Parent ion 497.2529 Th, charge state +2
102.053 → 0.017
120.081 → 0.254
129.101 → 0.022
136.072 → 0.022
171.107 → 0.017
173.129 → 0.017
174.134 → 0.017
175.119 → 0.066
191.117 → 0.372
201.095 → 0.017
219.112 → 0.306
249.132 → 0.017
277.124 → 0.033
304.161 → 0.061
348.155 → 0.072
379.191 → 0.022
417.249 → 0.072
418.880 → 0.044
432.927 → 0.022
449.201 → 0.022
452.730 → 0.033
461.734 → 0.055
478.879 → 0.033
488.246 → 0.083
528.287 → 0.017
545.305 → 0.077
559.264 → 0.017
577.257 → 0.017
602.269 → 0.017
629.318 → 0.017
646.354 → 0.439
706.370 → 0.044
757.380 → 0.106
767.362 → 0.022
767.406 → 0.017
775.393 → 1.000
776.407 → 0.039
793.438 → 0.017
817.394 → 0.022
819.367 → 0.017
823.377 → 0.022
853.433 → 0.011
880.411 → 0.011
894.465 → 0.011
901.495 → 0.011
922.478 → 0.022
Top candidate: AFETQLER
Match confidence: 0.99
Close rivals: none in contention
Mods: none
Chemical formula: C43H68N12O15
Calculated mass: 992.4927 Da
Error: -1.5 ppm
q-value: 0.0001
Order not shown by the fragments: none
Identified fragments:
ion	m/z
immonium F	120.081
y1	175.119
a2	191.117
b2	219.112
y2	304.161
b3	348.155
y6-H2O++	379.191
y3	417.249
b4	449.201
y7-H2O++	452.730
y7++	461.734
parent-H2O++	488.246
y4-NH3	528.287
y4	545.305
b5	577.257
y5-NH3	629.318
y5	646.354
y6-H2O	757.380
y6	775.393
y7	922.478

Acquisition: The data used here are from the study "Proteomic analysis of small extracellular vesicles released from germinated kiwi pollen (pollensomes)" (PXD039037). The origin of the sample is Actinidia chinensis. Sample conditions: material: extracellular vesicles from pollen; treatment: germinated pollen; medium: germination medium (10% sucrose, boric acid, calcium nitrate). Digestion was done with trypsin. For these measurements the instrument was TripleTOF 6600.